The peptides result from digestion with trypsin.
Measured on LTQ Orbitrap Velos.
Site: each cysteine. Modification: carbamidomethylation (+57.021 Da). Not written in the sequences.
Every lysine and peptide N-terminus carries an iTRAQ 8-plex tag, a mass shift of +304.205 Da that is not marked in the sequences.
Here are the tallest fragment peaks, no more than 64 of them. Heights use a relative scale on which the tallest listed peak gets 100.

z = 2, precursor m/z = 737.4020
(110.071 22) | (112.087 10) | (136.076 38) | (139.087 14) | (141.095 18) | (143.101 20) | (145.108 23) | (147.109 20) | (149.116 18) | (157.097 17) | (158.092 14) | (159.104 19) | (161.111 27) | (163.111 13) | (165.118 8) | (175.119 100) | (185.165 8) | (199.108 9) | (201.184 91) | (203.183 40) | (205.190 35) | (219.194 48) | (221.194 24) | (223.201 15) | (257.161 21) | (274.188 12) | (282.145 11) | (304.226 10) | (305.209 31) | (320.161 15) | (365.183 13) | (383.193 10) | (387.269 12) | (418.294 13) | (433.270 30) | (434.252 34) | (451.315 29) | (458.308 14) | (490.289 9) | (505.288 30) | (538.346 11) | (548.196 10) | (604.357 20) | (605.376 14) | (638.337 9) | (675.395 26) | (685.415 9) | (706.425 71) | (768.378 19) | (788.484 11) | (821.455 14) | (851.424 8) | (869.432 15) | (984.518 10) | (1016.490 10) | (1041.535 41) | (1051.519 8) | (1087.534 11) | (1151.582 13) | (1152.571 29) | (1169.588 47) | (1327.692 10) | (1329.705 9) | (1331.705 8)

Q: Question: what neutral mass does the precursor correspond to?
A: By the relation M = (m/z − 1.00728) × 2, M is 1472.789 Da.

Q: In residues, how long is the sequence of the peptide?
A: 10 amino acid residues.

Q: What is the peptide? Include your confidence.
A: QGYDTFALVR (prob. 99%)

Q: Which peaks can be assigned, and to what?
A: 175.119 = y1+ | 274.188 = y2+ | 387.269 = y3+ | 458.308 = y4+ | 605.376 = y5+ | 706.425 = y6+ | 821.455 = y7+ | 984.518 = y8+ | 1041.535 = y9+ | 433.270 = b1+ | 490.289 = b2+ | 768.378 = b4+ | 869.432 = b5+ | 1016.490 = b6+ | 1087.534 = b7+ | 158.092 = y1-NH3+ | 257.161 = y2-NH3+ | 851.424 = b5-H2O+ | 320.161 = internal TFA | 112.087 = R-NH3 immonium | 136.076 = Y immonium

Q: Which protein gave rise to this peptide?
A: Divinyl chlorophyllide a 8-vinyl-reductase, chloroplastic (PHATRDRAFT_30690, B7GC47), residues 66 to 75.

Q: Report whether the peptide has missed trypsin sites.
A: No missed cleavages.

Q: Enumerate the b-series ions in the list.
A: b1, b2, b4, b5, b6 and b7.